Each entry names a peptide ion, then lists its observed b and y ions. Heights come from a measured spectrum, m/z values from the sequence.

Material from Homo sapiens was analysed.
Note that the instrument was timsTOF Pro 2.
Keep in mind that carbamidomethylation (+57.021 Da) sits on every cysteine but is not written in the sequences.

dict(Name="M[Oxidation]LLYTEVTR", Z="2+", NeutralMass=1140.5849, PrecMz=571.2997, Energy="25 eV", peakList={261.127: (0.48, "b2"), 374.211: (0.57, "b3"), 375.235: (0.60, "y3"), 504.278: (0.34, "y4"), 537.274: (0.65, "b4"), 605.325: (1.00, "y5"), 638.322: (0.68, "b5"), 768.389: (0.86, "y6"), 866.433: (0.32, "b7"), 881.473: (0.84, "y7"), 994.557: (0.25, "y8")})

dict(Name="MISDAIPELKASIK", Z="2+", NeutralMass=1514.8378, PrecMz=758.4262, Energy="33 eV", peakList={447.191: (1.00, "b4"), 518.228: (0.71, "b5"), 631.312: (0.42, "b6"), 659.445: (0.49, "y6"), 788.488: (0.53, "y7"), 885.540: (0.86, "y8"), 970.491: (0.58, "b9"), 998.624: (0.63, "y9"), 1069.662: (0.99, "y10"), 1169.623: (0.25, "b11"), 1184.688: (0.62, "y11"), 1271.721: (0.70, "y12")})

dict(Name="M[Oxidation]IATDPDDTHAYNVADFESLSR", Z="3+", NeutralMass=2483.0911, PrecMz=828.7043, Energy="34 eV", peakList={433.212: (0.63, "b4"), 548.238: (0.38, "b5"), 592.748: (0.52, "b11++"), 754.860: (0.49, "y13++"), 780.835: (0.46, "b14++"), 853.405: (0.38, "y7"), 924.442: (0.29, "y8"), 968.937: (0.51, "y17++"), 1023.511: (0.17, "y9"), 1026.451: (1.00, "y18++"), 1076.974: (0.52, "y19++"), 1112.493: (0.41, "y20++"), 1137.553: (0.29, "y10"), 1169.035: (0.19, "y21++"), 1184.489: (0.10, "b11"), 1371.654: (0.17, "y12")})

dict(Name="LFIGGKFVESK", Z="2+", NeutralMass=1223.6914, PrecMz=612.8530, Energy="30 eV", peakList={234.145: (0.69, "y2"), 261.160: (1.00, "b2"), 363.187: (0.52, "y3"), 431.265: (0.39, "b4"), 488.287: (0.55, "b5"), 609.324: (0.59, "y5"), 737.419: (0.50, "y6"), 763.450: (0.69, "b7"), 794.441: (0.36, "y7"), 851.462: (0.69, "y8"), 862.519: (0.24, "b8"), 964.546: (0.55, "y9"), 991.561: (0.48, "b9"), 1111.615: (0.31, "y10")})